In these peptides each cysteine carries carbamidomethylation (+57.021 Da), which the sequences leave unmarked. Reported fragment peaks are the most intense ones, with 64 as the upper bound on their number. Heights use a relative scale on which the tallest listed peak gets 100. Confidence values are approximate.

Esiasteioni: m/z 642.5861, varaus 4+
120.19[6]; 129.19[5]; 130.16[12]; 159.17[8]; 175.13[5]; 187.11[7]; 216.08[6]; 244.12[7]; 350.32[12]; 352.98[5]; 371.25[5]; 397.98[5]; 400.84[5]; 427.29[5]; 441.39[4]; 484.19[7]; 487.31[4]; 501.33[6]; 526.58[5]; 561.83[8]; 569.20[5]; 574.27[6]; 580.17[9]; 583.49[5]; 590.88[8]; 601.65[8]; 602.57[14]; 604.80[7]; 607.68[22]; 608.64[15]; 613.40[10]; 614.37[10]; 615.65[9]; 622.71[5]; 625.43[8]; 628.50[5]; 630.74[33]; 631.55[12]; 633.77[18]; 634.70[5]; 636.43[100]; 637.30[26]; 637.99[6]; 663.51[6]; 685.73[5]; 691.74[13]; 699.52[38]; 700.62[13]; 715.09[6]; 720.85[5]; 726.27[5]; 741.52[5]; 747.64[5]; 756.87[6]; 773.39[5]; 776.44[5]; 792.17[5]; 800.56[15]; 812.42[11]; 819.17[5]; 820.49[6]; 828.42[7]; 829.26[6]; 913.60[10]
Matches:
1. NEEQLKQNLGAVGWSLTPDQIAR (prob. 99%)
Mods: none | Molecular formula: C111H179N33O37 | Calculated monoisotopic mass: 2566.3140 Da | Matched intensity: 26% | Backbone bonds with an ion: 10 of 22 | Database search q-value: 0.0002
Fragment matches:
120.19[6] unknown; 129.19[5] unknown; 130.16[12] unknown; 159.17[8] imm. W; 175.13[5] y1+; 187.11[7] unknown; 216.08[6] unknown; 244.12[7] b2+; 350.32[12] y6++; 352.98[5] unknown; 371.25[5] unknown; 397.98[5] unknown; 400.84[5] y7++; 427.29[5] unknown; 441.39[4] unknown; 484.19[7] unknown; 487.31[4] y4+; 501.33[6] b4+; 526.58[5] unknown; 561.83[8] unknown; 569.20[5] unknown; 574.27[6] unknown; 580.17[9] unknown; 583.49[5] unknown; 590.88[8] unknown; 601.65[8] unknown; 602.57[14] y5+; 604.80[7] unknown; 607.68[22] unknown; 608.64[15] unknown; 613.40[10] b11++ or y11-H2O++; 614.37[10] b5+; 615.65[9] unknown; 622.71[5] unknown; 625.43[8] unknown; 628.50[5] unknown; 630.74[33] unknown; 631.55[12] unknown; 633.77[18] unknown; 634.70[5] unknown; 636.43[100] unknown; 637.30[26] unknown; 637.99[6] unknown; 663.51[6] unknown; 685.73[5] unknown; 691.74[13] b13++; 699.52[38] y6+; 700.62[13] y6+ isotope; 715.09[6] unknown; 720.85[5] unknown; 726.27[5] unknown; 741.52[5] unknown; 747.64[5] unknown; 756.87[6] unknown; 773.39[5] unknown; 776.44[5] unknown; 792.17[5] unknown; 800.56[15] y7+; 812.42[11] unknown; 819.17[5] unknown; 820.49[6] unknown; 828.42[7] unknown; 829.26[6] unknown; 913.60[10] y8+

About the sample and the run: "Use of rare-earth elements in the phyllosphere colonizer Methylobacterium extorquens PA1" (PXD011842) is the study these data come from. The analysed material came from Methylorubrum extorquens PA1. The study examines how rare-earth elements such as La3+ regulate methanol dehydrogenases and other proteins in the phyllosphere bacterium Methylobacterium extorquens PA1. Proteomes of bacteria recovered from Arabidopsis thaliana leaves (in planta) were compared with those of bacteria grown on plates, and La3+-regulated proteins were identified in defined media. Experimental condition: strain: PA1; material: bacterial cells; setting: in planta (Arabidopsis thaliana phyllosphere). Digest: trypsin. These are HCD spectra acquired on Orbitrap Fusion. MS2 resolution: low (0.5 m/z tolerance).